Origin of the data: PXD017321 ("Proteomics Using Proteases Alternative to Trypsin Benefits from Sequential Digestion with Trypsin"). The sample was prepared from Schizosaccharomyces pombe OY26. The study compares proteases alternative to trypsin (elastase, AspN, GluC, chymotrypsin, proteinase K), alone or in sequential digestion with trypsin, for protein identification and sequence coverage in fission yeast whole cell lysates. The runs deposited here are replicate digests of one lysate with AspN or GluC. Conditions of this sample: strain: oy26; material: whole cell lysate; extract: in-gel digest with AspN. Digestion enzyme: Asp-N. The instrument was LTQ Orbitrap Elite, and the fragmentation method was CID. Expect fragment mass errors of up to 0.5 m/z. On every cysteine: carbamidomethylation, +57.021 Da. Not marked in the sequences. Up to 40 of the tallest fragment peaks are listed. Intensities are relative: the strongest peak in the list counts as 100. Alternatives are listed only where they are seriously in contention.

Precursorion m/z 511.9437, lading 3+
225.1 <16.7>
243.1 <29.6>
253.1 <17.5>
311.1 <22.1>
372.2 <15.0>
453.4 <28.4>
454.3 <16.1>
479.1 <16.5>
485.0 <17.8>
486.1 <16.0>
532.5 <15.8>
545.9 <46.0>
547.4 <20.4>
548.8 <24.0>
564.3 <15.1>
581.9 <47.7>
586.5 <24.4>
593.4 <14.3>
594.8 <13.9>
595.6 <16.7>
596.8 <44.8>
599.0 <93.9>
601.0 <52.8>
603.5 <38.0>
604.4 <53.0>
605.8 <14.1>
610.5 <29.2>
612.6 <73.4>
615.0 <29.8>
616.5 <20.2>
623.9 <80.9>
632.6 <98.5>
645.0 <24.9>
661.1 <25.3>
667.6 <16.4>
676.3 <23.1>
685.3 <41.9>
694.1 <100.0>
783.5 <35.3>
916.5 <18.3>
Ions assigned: 311.1 (y2 +YE), 532.5 (y9²⁺), 581.9 (y10²⁺ +V), 632.6 (y11²⁺ +T), 372.2 (b3 +[Acetyl]-DLT), 783.5 (b7), 612.6 (b11²⁺), 694.1 (b12²⁺ +Y), 253.1 (b2-H2O), 603.5 (b11-H2O²⁺), 243.1 (a2)
Proposed sequence: [Acetyl]-DLTVKLAKPTNYE - 0.85
Modifications: acetylation on the N-terminus
Formula: C69H112N16O23
Monoisotopic mass: 1532.8086 Da
Mass error: +0.4 ppm
Share of listed intensity explained: 37%
Backbone bonds with an ion: 6 of 12
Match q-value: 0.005
Neutral mass: 1532.809 Da
Stretches of unproven order: D1-L2, K5-A7, K8-N11